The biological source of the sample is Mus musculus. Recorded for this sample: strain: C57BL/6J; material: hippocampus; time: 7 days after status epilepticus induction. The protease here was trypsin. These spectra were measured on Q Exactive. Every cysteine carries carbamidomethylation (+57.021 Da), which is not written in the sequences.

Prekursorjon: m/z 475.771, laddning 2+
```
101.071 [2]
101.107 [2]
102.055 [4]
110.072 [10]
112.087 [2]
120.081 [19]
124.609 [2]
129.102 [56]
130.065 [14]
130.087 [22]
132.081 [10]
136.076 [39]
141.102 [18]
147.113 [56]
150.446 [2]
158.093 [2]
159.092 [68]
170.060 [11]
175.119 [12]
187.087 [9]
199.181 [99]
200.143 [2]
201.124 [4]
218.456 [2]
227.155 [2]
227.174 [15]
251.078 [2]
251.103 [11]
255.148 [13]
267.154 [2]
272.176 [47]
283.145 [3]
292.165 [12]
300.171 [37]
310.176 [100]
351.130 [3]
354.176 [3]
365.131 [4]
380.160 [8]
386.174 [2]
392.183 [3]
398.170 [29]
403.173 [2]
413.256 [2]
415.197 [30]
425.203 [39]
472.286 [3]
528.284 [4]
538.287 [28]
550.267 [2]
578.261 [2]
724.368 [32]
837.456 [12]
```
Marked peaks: 101.11 immonium K; 129.10 y1-H2O; 130.09 y1-NH3; 136.08 immonium Y; 147.11 y1; 159.09 immonium W; 199.18 int LL-CO; 227.17 int LL; 272.18 a2; 292.17 y2-H2O; 300.17 b2; 310.18 y2; 415.20 b3; 528.28 b4; 837.46 y6
Interpretation: LWDLLYK
Conf.: 0.99
Mods: none | Formula: C48H71N9O11 | Calculated mass: 949.5273 Da | Share of listed intensity explained: 65% | Cleavages seen: 6 of 6 | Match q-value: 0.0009 | Protein match: Pecanex-like protein 3 (Pcnx3, Q8VI59) | Organism: Mus musculus | Neutral mass: 949.527 Da